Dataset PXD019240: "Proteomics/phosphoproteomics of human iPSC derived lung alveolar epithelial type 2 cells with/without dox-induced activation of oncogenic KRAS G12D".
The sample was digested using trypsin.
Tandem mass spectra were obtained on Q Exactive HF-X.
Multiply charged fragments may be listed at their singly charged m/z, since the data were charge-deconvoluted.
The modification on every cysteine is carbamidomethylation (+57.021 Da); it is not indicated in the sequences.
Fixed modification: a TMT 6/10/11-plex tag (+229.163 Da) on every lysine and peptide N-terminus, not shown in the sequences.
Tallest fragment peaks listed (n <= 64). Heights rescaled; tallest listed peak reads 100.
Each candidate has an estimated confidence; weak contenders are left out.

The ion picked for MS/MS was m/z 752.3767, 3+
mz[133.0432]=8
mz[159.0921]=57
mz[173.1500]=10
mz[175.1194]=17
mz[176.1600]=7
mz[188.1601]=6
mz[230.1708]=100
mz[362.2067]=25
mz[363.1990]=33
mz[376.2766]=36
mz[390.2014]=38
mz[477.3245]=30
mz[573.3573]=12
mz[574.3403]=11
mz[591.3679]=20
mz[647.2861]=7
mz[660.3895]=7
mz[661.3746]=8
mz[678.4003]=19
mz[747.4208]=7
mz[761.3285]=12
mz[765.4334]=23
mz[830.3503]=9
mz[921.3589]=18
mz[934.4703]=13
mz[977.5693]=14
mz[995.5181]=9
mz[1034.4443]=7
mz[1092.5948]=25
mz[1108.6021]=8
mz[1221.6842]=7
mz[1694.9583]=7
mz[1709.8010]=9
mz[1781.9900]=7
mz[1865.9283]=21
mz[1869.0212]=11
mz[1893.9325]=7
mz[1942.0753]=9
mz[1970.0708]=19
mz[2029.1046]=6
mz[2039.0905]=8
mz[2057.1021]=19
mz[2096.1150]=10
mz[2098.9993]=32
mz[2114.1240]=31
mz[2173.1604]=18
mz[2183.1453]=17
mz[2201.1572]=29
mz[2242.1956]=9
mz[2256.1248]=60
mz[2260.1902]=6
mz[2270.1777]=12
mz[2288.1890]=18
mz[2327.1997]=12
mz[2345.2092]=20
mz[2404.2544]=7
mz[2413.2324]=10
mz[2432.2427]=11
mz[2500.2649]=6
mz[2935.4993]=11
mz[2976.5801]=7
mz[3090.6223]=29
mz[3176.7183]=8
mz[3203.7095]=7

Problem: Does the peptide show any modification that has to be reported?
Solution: No.

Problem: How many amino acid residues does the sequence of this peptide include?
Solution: 14 amino acid residues.

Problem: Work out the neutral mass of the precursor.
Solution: Computed: 2254.108 Da. Method: (m/z − 1.00728) × 3.

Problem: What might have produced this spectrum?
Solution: CPCNCLLICKDTSR - 0.99

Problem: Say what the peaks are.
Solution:
- tag ion, 230.1708
- b1, 390.2014
- y3, 363.1990
- a1, 362.2067
- y13, 1865.9283
- b5, 921.3589
- y1, 175.1194
- b4, 761.3285
- y6, 995.5181
- immonium C(cam), 133.0432
- y7, 1108.6021
- y8, 1221.6842
- b3, 647.2861
- b6, 1034.4443